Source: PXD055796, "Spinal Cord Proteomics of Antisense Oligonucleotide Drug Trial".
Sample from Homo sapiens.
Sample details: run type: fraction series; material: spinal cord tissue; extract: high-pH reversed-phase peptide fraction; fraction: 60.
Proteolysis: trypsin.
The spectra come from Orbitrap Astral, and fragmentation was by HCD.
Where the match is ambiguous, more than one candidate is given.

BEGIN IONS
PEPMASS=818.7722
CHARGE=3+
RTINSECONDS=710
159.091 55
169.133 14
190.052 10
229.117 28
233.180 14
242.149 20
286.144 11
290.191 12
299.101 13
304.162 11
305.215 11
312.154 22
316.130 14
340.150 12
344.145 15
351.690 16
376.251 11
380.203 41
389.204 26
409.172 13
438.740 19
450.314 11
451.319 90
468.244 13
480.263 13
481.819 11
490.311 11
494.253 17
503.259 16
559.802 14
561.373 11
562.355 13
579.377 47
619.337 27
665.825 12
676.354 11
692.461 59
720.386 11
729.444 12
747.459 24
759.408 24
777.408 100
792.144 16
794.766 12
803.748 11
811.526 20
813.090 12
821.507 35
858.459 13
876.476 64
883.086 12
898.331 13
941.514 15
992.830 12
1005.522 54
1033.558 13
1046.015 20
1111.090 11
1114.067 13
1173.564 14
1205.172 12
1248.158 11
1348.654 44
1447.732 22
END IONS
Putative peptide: [TMTpro]-AENTGVELDDVWELQK[TMTpro]
Assignment confidence: confident
Runners-up: nothing close
Modifications: a TMTpro tag on the N-terminus and a TMTpro tag on K16; Mass error: +0.5 ppm; Backbone bonds with an ion: 12 of 15; Protein match: Spectrin alpha chain, erythrocytic 1 (SPTA1, P02549); Location: 1103-1118; Organism: Homo sapiens; Order not fixed by the main ion series: E2-N3, L8-D10
Peak assignments: 451.319 [y1 +K[TMTpro]], 579.377 [y2 +Q], 290.191 [y2 2+], 692.461 [y3 +L], 821.507 [y4 +E], 376.251 [b1 +[TMTpro]-A], 619.337 [b3 +EN], 720.386 [b4 +T], 777.408 [b5 +G], 876.476 [b6 +V], 1005.522 [b7 +E], 1348.654 [b10 +LDD], 1447.732 [b11 +V], 562.355 [y2-NH3], 858.459 [b6-H2O], 813.090 [prec-NH3 3+], 229.117 [internal VE], 242.149 [internal LQ], 316.130 [internal WE], 344.145 [internal LDD], 159.091 [W immonium], 305.215 [intact tag]